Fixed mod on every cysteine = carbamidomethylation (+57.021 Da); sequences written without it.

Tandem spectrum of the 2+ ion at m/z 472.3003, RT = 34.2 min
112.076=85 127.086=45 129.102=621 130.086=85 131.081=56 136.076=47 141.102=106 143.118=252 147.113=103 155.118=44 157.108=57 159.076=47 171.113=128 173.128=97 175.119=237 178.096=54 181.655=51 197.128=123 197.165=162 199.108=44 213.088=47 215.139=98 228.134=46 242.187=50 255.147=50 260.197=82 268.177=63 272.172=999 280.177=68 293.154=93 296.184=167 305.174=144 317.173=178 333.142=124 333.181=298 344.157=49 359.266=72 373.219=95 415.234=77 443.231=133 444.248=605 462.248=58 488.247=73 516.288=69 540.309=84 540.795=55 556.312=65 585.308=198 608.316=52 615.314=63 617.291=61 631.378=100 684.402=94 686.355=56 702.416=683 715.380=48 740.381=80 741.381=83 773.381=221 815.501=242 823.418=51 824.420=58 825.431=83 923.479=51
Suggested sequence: KIAGSQVLK (prob. 99%)
Molecular formula: C42H78N12O12
Calculated monoisotopic mass: 942.5862 Da
Intensity explained: 25%
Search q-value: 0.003
From protein: Elongation factor G (fusA, P9WNM7)
Observed mass: 942.586 Da
Stretches of unproven order: G4-Q6
Peak identities:
y7	702.42
y1-H2O	129.10
y8	815.50
y1	147.11
y6	631.38
b7	684.40
y1-NH3	130.09
y2	260.20
y3	359.27
b2	242.19

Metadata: Organism of origin: Mycobacterium tuberculosis H37Rv. Digestion was done with trypsin. Measurements were performed with Orbitrap Eclipse as the instrument.